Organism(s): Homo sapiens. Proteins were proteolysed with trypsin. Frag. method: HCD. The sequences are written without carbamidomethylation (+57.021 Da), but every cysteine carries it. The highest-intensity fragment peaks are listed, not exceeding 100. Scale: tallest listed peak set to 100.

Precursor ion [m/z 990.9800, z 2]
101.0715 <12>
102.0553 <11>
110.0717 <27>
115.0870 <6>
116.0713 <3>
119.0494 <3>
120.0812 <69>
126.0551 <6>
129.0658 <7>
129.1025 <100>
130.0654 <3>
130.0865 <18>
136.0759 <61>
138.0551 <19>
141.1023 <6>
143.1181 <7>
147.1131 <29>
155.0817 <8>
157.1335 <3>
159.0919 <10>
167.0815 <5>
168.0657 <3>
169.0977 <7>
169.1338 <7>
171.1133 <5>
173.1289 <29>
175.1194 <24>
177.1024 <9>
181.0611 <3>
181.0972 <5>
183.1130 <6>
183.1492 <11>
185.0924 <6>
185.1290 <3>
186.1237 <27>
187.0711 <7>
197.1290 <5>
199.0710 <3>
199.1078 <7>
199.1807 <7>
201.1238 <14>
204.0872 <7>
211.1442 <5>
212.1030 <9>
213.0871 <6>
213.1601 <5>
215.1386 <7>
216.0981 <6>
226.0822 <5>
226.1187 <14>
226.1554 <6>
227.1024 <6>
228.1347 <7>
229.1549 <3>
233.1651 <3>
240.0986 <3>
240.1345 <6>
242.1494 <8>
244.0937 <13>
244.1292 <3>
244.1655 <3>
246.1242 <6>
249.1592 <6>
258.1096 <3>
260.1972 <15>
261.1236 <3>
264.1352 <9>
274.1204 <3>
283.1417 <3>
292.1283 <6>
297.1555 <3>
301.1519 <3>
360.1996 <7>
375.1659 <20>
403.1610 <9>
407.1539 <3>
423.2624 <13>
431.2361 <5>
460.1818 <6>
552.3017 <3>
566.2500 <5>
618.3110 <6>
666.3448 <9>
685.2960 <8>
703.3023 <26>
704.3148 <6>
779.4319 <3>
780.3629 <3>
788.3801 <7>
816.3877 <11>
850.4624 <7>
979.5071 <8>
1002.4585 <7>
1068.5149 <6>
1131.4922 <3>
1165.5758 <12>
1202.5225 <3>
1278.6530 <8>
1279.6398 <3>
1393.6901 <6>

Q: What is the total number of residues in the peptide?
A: A total of 18 residues.

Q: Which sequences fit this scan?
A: {"[-17.0265]-QSGFGKDLGEEALNEYLK": 0.99}

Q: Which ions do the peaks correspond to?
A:
y1 147.1131
y2 260.1972
y3 423.2624
y4 552.3017
y5 666.3448
y6 779.4319
y7 850.4624
y8 979.5071
y10 1165.5758
y11 1278.6530
y12 1393.6901
b2 199.0710
b4 403.1610
b5 460.1818
b7 703.3023
b8 816.3877
b10 1002.4585
b11 1131.4922
b11^2 566.2500
b12 1202.5225
y1-H2O 129.1025
y1-NH3 130.0865
b2-H2O 181.0611
b7-H2O 685.2960
a4 375.1659
internal-SGF-H2O 274.1204
internal-SGF 292.1283
internal-GKD 301.1519
internal-NEY 407.1539
immonium Q 101.0715
immonium E 102.0553
immonium F 120.0812
immonium Y 136.0759

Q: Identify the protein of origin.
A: Mitochondrial 10-formyltetrahydrofolate dehydrogenase (ALDH1L2, Q3SY69), residues 898 to 915.